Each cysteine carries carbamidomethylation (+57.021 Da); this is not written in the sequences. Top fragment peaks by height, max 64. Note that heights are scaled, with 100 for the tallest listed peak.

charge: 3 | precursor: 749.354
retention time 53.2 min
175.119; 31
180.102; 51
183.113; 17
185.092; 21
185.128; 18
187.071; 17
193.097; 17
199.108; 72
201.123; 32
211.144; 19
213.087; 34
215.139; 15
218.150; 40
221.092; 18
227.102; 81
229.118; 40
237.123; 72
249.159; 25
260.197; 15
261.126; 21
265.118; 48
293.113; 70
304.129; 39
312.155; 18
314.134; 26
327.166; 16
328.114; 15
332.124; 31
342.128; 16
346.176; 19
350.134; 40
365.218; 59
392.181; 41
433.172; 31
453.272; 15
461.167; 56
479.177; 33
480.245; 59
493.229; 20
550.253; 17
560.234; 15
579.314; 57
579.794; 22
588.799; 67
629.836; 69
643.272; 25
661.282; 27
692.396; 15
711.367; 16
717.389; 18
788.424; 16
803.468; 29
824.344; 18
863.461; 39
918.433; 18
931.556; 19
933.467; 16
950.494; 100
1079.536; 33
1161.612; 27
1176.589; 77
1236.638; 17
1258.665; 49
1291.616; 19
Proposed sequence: EGYEVTYLDPESNGLVDFAK
Est. probability: 99%
Alternative assignments: n/a
Modified residues: none; Molecular formula: C101H148N22O36; Matched intensity: 69%; Bonds covered: 13 of 19; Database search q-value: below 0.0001; Species: Aliivibrio salmonicida; Neutral mass: 2245.040 Da; Order taken from the database: E1-G2, V5-L8, N13-G14, A19-K20
Annotation: 183.113 -> y3²⁺ | 185.092 -> internal-DP-CO | 187.071 -> b2 | 193.097 -> internal-GY-CO | 199.108 -> internal-PE-CO | 201.123 -> y2-NH3 | 213.087 -> internal-DP | 218.150 -> y2 | 221.092 -> internal-GY | 227.102 -> internal-PE | 229.118 -> internal-EV | 237.123 -> internal-TY-CO | 265.118 -> internal-TY | 293.113 -> internal-YE | 314.134 -> internal-PES | 332.124 -> b3-H2O | 342.128 -> internal-DPE | 350.134 -> b3 | 365.218 -> y3 | 392.181 -> internal-YEV | 461.167 -> b4-H2O | 479.177 -> b4 | 480.245 -> y4 | 493.229 -> internal-YEVT | 560.234 -> b5-H2O | 579.314 -> y5 | 579.794 -> y11-H2O²⁺ | 588.799 -> y11²⁺ | 661.282 -> b6-H2O | 692.396 -> y6 | 824.344 -> b7-H2O | 863.461 -> y8 | 933.467 -> y9-NH3 | 950.494 -> y9 | 1079.536 -> y10 | 1176.589 -> y11 | 1291.616 -> y12

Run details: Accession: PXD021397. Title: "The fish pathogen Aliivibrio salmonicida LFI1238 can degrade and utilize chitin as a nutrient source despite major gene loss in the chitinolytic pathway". This one is from Aliivibrio salmonicida LFI1238. The sample was digested using trypsin. Acquisition details: instrument Q Exactive, fragmentation HCD.